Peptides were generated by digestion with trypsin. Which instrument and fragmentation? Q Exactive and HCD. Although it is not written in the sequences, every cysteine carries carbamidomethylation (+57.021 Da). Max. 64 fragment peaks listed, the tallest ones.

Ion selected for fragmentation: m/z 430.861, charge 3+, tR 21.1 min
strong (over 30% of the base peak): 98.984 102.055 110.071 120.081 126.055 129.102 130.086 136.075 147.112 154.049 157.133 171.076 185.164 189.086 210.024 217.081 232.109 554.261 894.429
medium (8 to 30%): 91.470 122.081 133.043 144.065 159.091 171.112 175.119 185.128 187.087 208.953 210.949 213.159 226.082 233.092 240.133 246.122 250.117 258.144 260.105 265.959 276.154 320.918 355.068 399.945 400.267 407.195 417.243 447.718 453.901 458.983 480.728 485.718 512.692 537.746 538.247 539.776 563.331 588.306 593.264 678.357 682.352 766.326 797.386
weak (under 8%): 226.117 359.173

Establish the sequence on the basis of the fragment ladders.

For precursor m/z 430.861 and charge 3+: neutral mass 1289.561 Da.

y-ion series, C-terminus onward, starting at 19.018 (water plus a proton):
y1 147.112: +128.094 = K
y2 276.154: +129.042 = E
y3 407.195: +131.041 = M
y4 554.261: +147.066 = F
y5 682.352: +128.091 = K
y6 797.386: +115.034 = D
What remains between the final y ion and the whole peptide (MH+)? 493.18 = residues not identified by this step

Reading, N- to C-terminus: [493.18 Da]DKFMEK (unresolved stretches are given as masses).

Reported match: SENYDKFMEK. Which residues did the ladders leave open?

Gap 493.18 -> SENY (493.181)
Calculated mass 1289.560 Da; observed 1289.561 Da.

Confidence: 99%
What each peak is: y1 147.112 | y2 276.154 | y3 407.195 | y4 554.261 | y5 682.352 | y6 797.386 | y7(2+) 480.728 | y8(2+) 537.746 | b2 217.081 | y1-H2O 129.102 | y1-NH3 130.086 | y2-H2O 258.144 | y9-H2O(2+) 593.264 | a2 189.086 | imm. E 102.055 | imm. F 120.081 | imm. Y 136.075 | y8(2+)+i 538.247